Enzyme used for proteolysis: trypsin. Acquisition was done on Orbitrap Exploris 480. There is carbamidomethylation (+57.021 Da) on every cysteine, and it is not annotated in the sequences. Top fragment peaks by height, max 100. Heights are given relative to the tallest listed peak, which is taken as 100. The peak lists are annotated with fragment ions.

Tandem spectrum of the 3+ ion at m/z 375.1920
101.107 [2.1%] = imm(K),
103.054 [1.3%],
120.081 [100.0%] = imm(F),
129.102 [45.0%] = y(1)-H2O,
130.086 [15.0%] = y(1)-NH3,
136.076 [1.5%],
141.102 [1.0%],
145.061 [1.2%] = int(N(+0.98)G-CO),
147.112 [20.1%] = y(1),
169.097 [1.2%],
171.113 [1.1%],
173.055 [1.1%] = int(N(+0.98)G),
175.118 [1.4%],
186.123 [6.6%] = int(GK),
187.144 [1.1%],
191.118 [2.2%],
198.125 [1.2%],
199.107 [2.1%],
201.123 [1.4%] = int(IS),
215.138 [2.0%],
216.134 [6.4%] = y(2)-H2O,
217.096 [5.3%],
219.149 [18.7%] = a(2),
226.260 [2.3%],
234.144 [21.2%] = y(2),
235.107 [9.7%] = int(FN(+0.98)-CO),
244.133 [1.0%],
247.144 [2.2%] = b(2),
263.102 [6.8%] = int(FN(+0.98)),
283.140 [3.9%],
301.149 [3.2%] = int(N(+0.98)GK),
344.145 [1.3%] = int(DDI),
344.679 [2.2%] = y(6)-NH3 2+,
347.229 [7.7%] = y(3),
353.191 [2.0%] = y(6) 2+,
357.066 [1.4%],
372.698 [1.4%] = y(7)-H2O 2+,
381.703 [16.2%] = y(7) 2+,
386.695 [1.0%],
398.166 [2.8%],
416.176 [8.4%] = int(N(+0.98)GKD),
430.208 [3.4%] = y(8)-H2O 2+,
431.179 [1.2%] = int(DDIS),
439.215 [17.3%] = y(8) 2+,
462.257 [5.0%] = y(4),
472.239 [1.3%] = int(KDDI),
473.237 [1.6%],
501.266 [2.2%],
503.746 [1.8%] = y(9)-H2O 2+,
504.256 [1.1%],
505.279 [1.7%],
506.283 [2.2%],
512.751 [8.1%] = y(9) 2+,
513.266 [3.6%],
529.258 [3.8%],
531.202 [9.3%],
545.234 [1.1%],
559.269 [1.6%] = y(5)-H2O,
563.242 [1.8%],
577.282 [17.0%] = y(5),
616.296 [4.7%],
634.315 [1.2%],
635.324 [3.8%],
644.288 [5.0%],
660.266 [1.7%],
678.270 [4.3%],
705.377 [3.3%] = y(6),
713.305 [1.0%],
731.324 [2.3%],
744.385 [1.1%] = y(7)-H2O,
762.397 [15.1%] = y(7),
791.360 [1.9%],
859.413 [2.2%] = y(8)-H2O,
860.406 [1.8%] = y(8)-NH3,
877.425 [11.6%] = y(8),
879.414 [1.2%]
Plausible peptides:
1. VFN(+0.98)GKDDISK, probability 0.99
Molecular formula: C49H78N12O18; Monoisotopic mass: 1122.5557 Da; Precursor mass error: -1.4 ppm; Bond coverage: 9 of 9; Observed mass: 1122.554 Da; Order taken from the database: none